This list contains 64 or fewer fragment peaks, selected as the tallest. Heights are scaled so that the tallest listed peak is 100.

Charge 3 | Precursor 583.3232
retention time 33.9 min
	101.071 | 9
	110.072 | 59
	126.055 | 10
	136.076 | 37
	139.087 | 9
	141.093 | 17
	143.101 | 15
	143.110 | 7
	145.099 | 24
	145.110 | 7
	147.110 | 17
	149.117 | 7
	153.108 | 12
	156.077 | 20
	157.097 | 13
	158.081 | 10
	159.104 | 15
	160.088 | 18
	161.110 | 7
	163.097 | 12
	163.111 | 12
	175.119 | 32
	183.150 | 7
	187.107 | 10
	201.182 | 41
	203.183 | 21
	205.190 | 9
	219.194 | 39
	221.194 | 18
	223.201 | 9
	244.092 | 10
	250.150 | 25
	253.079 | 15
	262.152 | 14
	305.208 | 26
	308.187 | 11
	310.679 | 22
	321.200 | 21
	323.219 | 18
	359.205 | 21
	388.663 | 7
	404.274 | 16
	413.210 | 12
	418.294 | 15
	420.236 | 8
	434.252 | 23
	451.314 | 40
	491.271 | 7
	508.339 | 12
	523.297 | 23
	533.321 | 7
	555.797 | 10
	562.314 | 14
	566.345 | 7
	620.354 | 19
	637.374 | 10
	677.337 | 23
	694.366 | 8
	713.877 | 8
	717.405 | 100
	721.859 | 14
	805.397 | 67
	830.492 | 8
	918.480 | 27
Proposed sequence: [iTRAQ8plex]-EGADQIIPPPGPPR
Match probability: 0.99
PTMs: an iTRAQ 8-plex tag on the N-terminus | Chemical formula: C71[13C]7H126N21[15N]O23 | Intensity explained: 35% | Cleavages seen: 10 of 13 | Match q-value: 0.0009 | From protein: alpha-1,2-Mannosidase (C7M84_015254, A0A3R7MPC3) | Protein positions: 79-92 | Neutral mass: 1746.948 Da | Residues the ladder does not order: P10-P13
Annotated peaks:
y1	175.119
y5	523.297
y5 2+	262.152
y6	620.354
y6 2+	310.679
y7	717.405
y7 2+	359.205
y8	830.492
b1	434.252
b2	491.271
b3	562.314
b4	677.337
b5	805.397
b6	918.480
internal-GAD	244.092
imm(Q)	101.071

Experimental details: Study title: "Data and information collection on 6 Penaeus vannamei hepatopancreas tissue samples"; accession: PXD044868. In terms of species, the sample is from Penaeus vannamei. Sample details: material: hepatopancreas; treatment: white spot syndrome virus infection; time: 12 h post infection. Digest: trypsin. The mass spectrometer used for acquisition was Q Exactive HF.